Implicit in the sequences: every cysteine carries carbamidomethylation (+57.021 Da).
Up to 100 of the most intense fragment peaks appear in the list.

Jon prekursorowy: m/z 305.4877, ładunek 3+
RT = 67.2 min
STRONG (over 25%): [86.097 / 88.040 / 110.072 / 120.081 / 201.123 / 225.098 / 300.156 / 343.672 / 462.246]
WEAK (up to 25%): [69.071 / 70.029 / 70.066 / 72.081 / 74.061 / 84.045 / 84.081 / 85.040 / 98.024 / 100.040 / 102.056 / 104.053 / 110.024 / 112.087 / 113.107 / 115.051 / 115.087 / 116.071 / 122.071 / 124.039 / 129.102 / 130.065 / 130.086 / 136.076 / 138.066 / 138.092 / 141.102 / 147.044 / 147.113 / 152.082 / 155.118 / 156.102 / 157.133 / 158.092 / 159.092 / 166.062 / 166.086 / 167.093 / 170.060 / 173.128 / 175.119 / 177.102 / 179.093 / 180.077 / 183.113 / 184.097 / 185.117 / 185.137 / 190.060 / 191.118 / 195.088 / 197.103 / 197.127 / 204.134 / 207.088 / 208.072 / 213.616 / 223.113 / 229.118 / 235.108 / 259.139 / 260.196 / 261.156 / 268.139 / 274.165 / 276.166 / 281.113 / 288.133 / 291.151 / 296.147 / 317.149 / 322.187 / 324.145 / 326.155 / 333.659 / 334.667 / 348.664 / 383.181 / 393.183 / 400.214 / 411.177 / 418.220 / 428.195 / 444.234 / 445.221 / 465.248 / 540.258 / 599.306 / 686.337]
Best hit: DLSHWTR
P(correct): 99%
Modifications: none
Molecular formula: C40H59N13O12
Theoretical neutral mass: 913.4406 Da
Error: +0.7 ppm
Intensity explained: 64%
Backbone bonds with an ion: 6 of 6
Protein match: Beta-1-syntrophin (SNTB1, Q13884)
Protein positions: 420-426
Precursor neutral mass: 913.441 Da
Order not fixed by the main ion series: none
What each peak is: [(74.061, "T immonium"), (86.097, "L/I immonium"), (88.040, "a1"), (110.072, "H immonium"), (112.087, "R-NH3 immonium"), (158.092, "y1-NH3"), (159.092, "W immonium"), (175.119, "y1"), (197.103, "int SH-CO"), (201.123, "a2"), (207.088, "int SH-H2O"), (223.113, "y3-NH3++"), (225.098, "int SH"), (229.118, "b2"), (259.139, "y2-NH3"), (276.166, "y2"), (288.133, "int WT"), (291.151, "y4-H2O++"), (300.156, "y4++"), (324.145, "int HW"), (334.667, "y5-H2O++"), (343.672, "y5++"), (400.214, "y6++"), (411.177, "int SHW"), (444.234, "y3-H2O"), (445.221, "y3-NH3"), (462.246, "y3"), (599.306, "y4"), (686.337, "y5")]

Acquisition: Sample origin: Homo sapiens. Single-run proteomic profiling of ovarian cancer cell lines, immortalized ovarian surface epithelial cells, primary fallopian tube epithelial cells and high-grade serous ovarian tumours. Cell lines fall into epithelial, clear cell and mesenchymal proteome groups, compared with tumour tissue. The sample: material: high-grade serous ovarian tumour tissue; clinical group: high-grade serous ovarian cancer. Proteins were proteolysed with trypsin. The technique used to fragment the peptides was HCD.